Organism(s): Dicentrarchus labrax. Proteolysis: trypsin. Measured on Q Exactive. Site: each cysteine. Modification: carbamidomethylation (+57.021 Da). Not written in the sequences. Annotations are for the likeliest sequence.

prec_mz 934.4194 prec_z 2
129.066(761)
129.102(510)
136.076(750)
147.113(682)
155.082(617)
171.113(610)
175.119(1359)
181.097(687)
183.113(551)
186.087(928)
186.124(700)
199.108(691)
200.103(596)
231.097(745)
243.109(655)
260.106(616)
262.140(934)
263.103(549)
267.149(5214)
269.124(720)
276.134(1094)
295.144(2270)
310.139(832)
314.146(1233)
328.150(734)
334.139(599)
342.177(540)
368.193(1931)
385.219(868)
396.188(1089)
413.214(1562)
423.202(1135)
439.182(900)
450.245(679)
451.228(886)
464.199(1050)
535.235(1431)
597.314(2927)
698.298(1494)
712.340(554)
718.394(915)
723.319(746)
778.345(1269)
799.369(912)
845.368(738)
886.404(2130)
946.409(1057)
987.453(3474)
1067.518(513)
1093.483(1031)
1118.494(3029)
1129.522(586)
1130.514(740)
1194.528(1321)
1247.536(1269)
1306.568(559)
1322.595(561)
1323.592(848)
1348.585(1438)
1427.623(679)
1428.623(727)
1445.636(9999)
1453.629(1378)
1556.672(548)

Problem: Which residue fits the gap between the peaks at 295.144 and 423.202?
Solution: Observed 128.058, residue mass 128.059, matched to glutamine (Q).

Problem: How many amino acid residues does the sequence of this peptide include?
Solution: 15 residues long.

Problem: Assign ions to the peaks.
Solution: 175.119 = y1 | 450.245 = y3 | 597.314 = y4 | 712.340 = y5 | 799.369 = y6 | 886.404 = y7 | 987.453 = y8 | 1118.494 = y9 | 1247.536 = y10 | 1348.585 = y11 | 1445.636 = y12 | 723.319 = y12(2+) | 295.144 = b2 | 423.202 = b3 | 1427.623 = y12-18 | 1556.672 = y13-17 | 778.345 = y13-18(2+) | 267.149 = a2 | 171.113 = int. PT-28 | 181.097 = int. PT-18 | 199.108 = int. PT | 231.097 = int. TE | 263.103 = int. DF | 276.134 = int. FQ | 310.139 = int. PTE-18 | 328.150 = int. PTE | 1428.623 = y12-18 13C

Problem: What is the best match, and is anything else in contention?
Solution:
- FFQPTEMTSSDFFQR (prob. 99%)

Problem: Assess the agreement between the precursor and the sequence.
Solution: The calculated m/z is 934.4196, so the error is -0.2 ppm.